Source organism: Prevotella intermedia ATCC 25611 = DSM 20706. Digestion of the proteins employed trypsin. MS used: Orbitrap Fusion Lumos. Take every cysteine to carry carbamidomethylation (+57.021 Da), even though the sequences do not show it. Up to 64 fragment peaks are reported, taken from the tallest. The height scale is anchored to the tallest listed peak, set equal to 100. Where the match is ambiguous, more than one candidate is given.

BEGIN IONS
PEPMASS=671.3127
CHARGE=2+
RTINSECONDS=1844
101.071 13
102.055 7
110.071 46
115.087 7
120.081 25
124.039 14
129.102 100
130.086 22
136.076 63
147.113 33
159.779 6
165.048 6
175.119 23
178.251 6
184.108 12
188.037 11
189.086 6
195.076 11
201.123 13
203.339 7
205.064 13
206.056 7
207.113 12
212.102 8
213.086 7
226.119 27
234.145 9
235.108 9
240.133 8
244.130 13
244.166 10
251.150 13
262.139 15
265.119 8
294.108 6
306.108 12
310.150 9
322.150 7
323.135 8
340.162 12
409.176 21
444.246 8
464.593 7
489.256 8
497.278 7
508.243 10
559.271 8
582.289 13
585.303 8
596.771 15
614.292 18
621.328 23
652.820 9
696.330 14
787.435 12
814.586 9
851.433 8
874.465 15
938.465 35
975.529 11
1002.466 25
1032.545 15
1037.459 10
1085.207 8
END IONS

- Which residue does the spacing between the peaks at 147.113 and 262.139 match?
  The distance between the peaks is 115.026, which fits the residue mass of aspartate (D), 115.027.

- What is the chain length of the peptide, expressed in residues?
  Length: 11 residues.

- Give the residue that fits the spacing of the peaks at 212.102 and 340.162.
  The gap amounts to 128.060; the matching residue is glutamine (Q) at residue mass 128.059.

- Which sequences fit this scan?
  NPQSFM[+15.9949]IVM[+15.9949]DK, 0.99

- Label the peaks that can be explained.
  101.071,immonium Q
120.081,immonium F
129.102,y1-18
130.086,y1-17
147.113,y1
184.108,a2
195.076,b2-17
212.102,b2
244.130,y2-18
262.139,y2
322.150,b3-18
323.135,b3-17
340.162,b3
409.176,y3
444.246,y4-64
508.243,y4
582.289,y10-64(2+)
614.292,y10(2+)
621.328,y5
851.433,y7-64
938.465,y8-64
1002.466,y8

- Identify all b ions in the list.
  b2 and b3.

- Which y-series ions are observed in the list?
  y1, y2, y3, y4, y5, y8 and y10.

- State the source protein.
  DNA helicase RecQ (recQ, A0A0S3ULC6), residues 504 to 514 (shared; other genes: 1).

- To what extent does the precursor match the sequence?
  The calculated value is m/z 671.3125, and the resulting error is +0.3 ppm.